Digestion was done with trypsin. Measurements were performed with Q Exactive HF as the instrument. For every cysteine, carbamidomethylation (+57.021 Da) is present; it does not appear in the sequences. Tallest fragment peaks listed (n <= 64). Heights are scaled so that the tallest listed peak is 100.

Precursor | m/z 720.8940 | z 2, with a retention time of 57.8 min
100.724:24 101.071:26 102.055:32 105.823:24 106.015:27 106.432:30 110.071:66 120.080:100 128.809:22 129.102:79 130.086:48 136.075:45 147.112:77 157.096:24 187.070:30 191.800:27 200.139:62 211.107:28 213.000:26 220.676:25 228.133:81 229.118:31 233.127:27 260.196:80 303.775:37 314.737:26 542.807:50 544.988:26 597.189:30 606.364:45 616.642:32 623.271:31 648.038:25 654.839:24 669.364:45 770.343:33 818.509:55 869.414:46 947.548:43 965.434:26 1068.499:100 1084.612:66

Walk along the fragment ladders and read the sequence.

From precursor m/z 720.8940 and charge 2+, the neutral mass comes to 1439.773 Da.

y ladder, read from the C-terminal end, beginning with water plus a proton (19.018):
y1 147.112: +128.094 = K
y2 260.196: +113.084 = L/I
y? 818.509: +558.313 = a gap of unknown composition
y? 947.548: +129.039 = E
y? 1084.612: +137.064 = H
Delta mass, final y ion to intact peptide (MH+): 356.17 = a gap of unknown composition

b series, N-terminal end first, starting from the mass of a proton (1.007):
b2 228.133: +227.126 = a gap, perhaps A + R, or L/I + N, or Q + V
b? 623.271: +395.138 = a gap of unknown composition
b? 770.343: +147.072 = F
b? 869.414: +99.071 = V
b? 1068.499: +199.085 = a gap, perhaps A + Q
Gap from the last b ion to MH+ - H2O: 354.27 = a gap of unknown composition

b 228.133 plus y 1084.612 differs from the neutral mass plus two protons by 129.04 = E
b 1068.499 plus y 260.196 differs from the neutral mass plus two protons by 113.09 = L/I

Result: [227.126]EHEFV[199.085]LLK, incomplete where a mass is shown. Leu and Ile weigh the same, so both are written L.

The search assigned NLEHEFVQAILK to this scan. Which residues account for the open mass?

NL weighs 227.127, for the gap of 227.126.
QA weighs 199.096, for the gap of 199.085.
Total: 1439.777 Da calculated, 1439.773 Da from the precursor.

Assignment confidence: secure, 99%
What each peak is: 101.07 [imm(Q)], 102.06 [imm(E)], 110.07 [imm(H)], 120.08 [imm(F)], 129.10 [y1-H2O], 130.09 [y1-NH3], 147.11 [y1], 200.14 [a2], 211.11 [b2-NH3], 228.13 [b2], 260.20 [y2], 542.81 [y9^2], 623.27 [b5], 770.34 [b6], 818.51 [y7], 869.41 [b7], 947.55 [y8], 1068.50 [b9], 1084.61 [y9]